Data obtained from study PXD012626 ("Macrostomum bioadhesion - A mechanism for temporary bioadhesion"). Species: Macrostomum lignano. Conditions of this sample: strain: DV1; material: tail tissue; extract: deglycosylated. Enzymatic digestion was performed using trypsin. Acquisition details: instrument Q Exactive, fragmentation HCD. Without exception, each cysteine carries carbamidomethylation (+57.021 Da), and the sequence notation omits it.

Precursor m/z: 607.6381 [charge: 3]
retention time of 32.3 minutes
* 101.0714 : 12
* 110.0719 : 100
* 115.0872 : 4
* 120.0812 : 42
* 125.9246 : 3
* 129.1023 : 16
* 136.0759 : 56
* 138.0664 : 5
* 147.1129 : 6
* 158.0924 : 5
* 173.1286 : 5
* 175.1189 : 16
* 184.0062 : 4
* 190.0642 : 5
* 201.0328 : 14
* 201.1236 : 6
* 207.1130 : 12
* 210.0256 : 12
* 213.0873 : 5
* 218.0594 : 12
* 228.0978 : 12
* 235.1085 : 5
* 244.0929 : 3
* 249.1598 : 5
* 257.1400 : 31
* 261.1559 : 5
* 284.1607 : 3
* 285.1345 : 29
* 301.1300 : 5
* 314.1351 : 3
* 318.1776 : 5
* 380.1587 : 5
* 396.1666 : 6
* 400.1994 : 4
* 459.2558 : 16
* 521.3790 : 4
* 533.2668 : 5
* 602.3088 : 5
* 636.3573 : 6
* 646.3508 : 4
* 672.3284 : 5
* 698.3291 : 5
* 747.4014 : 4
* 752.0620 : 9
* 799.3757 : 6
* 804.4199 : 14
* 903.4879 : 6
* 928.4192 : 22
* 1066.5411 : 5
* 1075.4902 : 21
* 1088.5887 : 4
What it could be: {"GCTVTVHYVGTLTNGNK": "99%"}
Modified residues: only the fixed ones
Precursor mass error: +2.1 ppm
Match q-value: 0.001
Taxon: Macrostomum lignano
Measured neutral mass: 1819.892 Da
Interpreted peaks: 110.0719 -> imm(H), 129.1023 -> y1-H2O, 136.0759 -> imm(Y), 147.1129 -> y1, 190.0642 -> a2, 218.0594 -> b2, 261.1559 -> y2, 318.1776 -> y3, 400.1994 -> int VHY, 533.2668 -> y5, 602.3088 -> y11++, 646.3508 -> y6, 747.4014 -> y7, 804.4199 -> y8, 903.4879 -> y9